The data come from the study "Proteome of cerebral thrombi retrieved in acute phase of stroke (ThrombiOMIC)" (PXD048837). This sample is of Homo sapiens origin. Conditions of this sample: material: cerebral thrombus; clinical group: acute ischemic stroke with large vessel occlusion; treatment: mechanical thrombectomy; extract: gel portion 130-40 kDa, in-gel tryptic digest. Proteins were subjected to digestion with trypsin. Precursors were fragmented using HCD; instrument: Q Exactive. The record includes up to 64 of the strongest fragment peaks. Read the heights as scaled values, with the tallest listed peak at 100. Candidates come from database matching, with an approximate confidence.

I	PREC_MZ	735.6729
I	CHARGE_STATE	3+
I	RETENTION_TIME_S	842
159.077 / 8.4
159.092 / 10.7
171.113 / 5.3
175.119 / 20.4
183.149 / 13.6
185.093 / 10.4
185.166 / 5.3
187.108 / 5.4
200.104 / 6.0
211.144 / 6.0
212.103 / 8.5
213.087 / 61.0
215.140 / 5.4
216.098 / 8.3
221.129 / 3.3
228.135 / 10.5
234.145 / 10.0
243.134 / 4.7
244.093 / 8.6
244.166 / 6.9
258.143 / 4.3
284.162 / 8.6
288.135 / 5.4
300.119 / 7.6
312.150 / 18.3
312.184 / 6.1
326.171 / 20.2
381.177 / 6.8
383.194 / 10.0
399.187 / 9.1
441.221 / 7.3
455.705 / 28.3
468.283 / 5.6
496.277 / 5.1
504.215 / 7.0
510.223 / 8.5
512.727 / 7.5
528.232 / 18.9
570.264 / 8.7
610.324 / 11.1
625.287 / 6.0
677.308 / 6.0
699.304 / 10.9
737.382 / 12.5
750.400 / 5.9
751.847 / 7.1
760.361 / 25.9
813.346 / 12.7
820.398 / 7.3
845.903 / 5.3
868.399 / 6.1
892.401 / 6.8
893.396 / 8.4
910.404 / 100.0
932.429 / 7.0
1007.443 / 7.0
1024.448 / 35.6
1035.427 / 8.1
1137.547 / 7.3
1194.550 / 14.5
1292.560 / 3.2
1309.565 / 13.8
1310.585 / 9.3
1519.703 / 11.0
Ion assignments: 175.119 (y1 +R), 441.221 (y3 +EH), 570.264 (y4 +E), 699.304 (y5 +E), 813.346 (y6 +N), 910.404 (y7 +P), 455.705 (y7++), 1024.448 (y8 +N), 512.727 (y8++), 1194.550 (y10 +GL), 1519.703 (y13 +PID), 760.361 (y13++), 868.399 (y15++ +SE), 159.077 (b2 +AS), 504.215 (y8-NH3++), 1292.560 (y11-NH3), 751.847 (y13-NH3++), 1007.443 (b19-NH3++), 228.135 (a3), 171.113 (internal GL), 183.149 (internal PI-CO), 185.093 (internal SP), 187.108 (internal VS), 211.144 (internal PI), 212.103 (internal NP), 213.087 (internal PD), 216.098 (internal NE-CO), 244.093 (internal NE), 300.119 (internal SPD), 326.171 (internal PID), 383.194 (internal PIDG), 399.187 (internal SPDV), 496.277 (internal PIDGL), 528.232 (internal PDVSE), 610.324 (internal PIDGLN), 625.287 (internal PDVSEP)
Best candidate: ASPDVSEPIDGLNPNEEEHR
Conf.: 0.99
Modifications: none | Molecular formula: C91H141N27O37 | Theoretical neutral mass: 2203.9982 Da | Precursor error: -0.6 ppm | Matched intensity: 72% | Bonds covered: 11 of 19 | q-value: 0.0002 | Protein match: Platelet glycoprotein 4 (CD36, P16671) | Species: Homo sapiens | Observed mass: 2203.997 Da | Cleavage: one end was not made by the enzyme | Order taken from the database: A1-S2, P3-V5, S6-E7, P8-D10, G11-L12, E18-H19